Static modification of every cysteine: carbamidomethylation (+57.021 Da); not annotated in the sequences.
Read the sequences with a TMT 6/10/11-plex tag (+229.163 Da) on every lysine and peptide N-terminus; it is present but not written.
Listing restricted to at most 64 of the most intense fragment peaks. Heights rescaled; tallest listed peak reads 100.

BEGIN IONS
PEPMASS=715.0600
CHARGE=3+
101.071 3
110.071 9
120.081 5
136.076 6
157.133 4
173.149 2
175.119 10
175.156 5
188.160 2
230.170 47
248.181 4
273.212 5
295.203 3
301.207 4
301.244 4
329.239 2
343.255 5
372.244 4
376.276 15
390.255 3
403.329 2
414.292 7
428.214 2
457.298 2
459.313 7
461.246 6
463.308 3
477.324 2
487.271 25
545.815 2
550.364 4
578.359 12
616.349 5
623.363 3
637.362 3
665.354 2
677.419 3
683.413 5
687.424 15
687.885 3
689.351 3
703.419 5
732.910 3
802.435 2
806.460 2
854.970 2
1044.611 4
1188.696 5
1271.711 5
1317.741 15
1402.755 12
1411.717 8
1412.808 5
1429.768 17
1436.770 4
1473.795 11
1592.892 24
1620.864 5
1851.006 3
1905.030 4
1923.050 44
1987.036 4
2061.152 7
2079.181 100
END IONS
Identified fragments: 101.07: imm. Q, 120.08: imm. F, 230.17: intact tag, 273.21: a1, 301.21: b1, 372.24: b2, 376.28: y1, 459.31: y2-64, 487.27: b3, 637.36: b8^2, 677.42: y4-64, 806.46: y5-64, 1044.61: b6, 1402.76: b9, 1473.80: b10, 1620.86: b11
Best hit: AAN[Deamidated]KEATQEAFM[Oxidation]K (99%)
Formula: C85[13C]12H158N19[15N]3O29S
Monoisotopic mass: 2142.1599 Da
Mass error: -0.8 ppm
Backbone bonds with an ion: 9 of 12
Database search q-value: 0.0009
Protein match: Fructose-bisphosphate aldolase B (ALDOB, P05062)
Position in protein: 318-330
Taxon: Homo sapiens
Order taken from the database: K4-A6, T7-Q8

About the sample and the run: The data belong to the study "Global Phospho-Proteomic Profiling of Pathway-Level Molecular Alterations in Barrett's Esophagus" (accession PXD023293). Sample species: Homo sapiens. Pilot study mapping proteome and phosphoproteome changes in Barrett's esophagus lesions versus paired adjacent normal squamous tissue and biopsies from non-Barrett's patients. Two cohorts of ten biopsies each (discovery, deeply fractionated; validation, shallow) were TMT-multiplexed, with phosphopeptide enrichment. Proteins were cut into peptides with trypsin. The measurements were made on Q Exactive HF-X. Peaks come from MaxQuant's processed lists, in which most multiply charged fragments are given as 1+.